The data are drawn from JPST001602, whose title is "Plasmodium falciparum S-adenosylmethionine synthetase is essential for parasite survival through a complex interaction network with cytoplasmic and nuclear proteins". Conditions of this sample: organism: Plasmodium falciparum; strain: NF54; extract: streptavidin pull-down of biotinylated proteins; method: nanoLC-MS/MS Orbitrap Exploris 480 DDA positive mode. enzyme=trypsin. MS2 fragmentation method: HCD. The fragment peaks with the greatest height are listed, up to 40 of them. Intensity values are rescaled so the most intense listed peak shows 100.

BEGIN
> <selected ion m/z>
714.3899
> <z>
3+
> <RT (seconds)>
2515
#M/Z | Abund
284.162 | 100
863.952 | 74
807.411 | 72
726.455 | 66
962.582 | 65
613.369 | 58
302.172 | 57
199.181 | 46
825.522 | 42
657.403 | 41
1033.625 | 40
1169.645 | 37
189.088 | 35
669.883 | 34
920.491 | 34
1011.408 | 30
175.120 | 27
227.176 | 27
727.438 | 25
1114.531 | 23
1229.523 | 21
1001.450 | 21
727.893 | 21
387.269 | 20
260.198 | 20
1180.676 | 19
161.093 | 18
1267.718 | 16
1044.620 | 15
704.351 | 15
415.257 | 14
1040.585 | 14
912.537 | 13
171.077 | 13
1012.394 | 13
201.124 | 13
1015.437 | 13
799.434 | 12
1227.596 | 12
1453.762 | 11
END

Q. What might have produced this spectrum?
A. TSIILC[Carbamidomethyl]DASFAHVLPELVR
Chance of being right: 99%

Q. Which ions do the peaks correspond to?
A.
- 175.120: y1
- 387.269: y3
- 613.369: y5
- 726.455: y6
- 825.522: y7
- 962.582: y8
- 1033.625: y9
- 1267.718: y11
- 669.883: y12^2
- 807.411: y14^2
- 863.952: y15^2
- 920.491: y16^2
- 189.088: b2
- 302.172: b3
- 415.257: b4
- 171.077: b2-H2O
- 284.162: b3-H2O
- 161.093: a2
- 199.181: int. II-CO
- 201.124: int. SI
- 227.176: int. II

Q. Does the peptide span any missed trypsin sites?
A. None present.

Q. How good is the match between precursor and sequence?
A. The calculated value is m/z 714.3856, and the resulting error is +6.0 ppm.